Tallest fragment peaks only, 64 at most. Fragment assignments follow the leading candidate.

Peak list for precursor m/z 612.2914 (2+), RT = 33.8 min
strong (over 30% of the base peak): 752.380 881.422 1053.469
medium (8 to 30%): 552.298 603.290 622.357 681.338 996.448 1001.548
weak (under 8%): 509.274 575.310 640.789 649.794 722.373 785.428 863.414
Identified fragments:
552.298 y4
603.290 parent-H2O 2+
681.338 y5
752.380 y6
863.414 y7-H2O
881.422 y7
996.448 y8
1053.469 y9
Ranking:
1. GLGDEAEMVFR	high, 99%
Mods: none; Explained intensity: 84%; Neutral mass: 1222.568 Da

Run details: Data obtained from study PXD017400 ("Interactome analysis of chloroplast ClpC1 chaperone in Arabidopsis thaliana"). Biological source: Arabidopsis thaliana. The sample: material: rosette leaf, StrepTactin affinity eluate. Protease: trypsin. Instrument = Q Exactive.